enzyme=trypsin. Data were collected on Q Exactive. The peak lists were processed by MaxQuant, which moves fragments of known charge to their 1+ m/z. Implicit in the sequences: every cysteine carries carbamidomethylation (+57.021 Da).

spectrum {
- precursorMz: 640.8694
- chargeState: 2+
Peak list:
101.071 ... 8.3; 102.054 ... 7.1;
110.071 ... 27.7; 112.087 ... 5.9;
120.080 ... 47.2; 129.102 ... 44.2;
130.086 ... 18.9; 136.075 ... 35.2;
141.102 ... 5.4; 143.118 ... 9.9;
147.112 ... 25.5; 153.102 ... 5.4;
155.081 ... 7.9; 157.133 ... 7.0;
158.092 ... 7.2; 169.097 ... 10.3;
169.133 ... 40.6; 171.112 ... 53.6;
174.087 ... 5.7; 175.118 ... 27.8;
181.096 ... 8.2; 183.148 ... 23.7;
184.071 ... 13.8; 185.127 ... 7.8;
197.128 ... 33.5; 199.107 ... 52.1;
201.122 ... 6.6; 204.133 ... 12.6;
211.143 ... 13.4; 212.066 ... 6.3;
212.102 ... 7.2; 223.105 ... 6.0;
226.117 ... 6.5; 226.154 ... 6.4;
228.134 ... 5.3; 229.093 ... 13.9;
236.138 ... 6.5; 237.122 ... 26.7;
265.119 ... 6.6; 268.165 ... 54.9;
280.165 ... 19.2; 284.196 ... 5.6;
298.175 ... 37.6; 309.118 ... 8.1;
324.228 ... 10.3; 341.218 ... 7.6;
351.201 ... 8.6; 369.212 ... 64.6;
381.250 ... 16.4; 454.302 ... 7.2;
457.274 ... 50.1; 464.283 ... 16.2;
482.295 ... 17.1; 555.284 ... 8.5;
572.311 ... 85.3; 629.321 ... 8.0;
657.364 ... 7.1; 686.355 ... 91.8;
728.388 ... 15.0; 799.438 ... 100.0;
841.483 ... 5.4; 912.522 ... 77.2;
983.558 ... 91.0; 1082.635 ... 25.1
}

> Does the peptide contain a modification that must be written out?
Nope.

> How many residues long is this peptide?
The peptide has 13 residues.

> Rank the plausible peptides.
{"TPVALINPAASAR": "99%"}

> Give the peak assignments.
{"Imm-R-NH3": 112.087, "internal PA-CO": 141.102, "internal AL-CO": 157.133, "y(1)-NH3": 158.092, "internal PA": 169.097, "internal PV-CO": 169.133, "a(2)": 171.112, "y(1)": 175.118, "b(2)-H2O": 181.096, "internal AL": 185.127, "internal PV": 197.128, "b(2)": 199.107, "internal NP": 212.102, "internal IN": 228.134, "internal PVA": 268.165, "b(3)-H2O": 280.165, "internal VAL": 284.196, "b(3)": 298.175, "a(4)": 341.218, "b(4)-H2O": 351.201, "b(4)": 369.212, "internal PVAL": 381.250, "a(5)": 454.302, "b(5)-H2O": 464.283, "b(5)": 482.295, "y(6)-NH3": 555.284, "y(6)": 572.311, "y(7)": 686.355, "y(8)": 799.438, "y(9)": 912.522, "y(10)": 983.558, "y(11)": 1082.635}

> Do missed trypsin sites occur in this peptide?
It has none.

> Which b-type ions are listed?
b2, b3, b4 and b5.

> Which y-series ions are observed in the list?
y1, y6, y7, y8, y9, y10 and y11.

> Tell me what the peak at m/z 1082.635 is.
That peak, m/z 1082.635, is y(11): the last 11 residues (VALINPAASAR), charge 1+.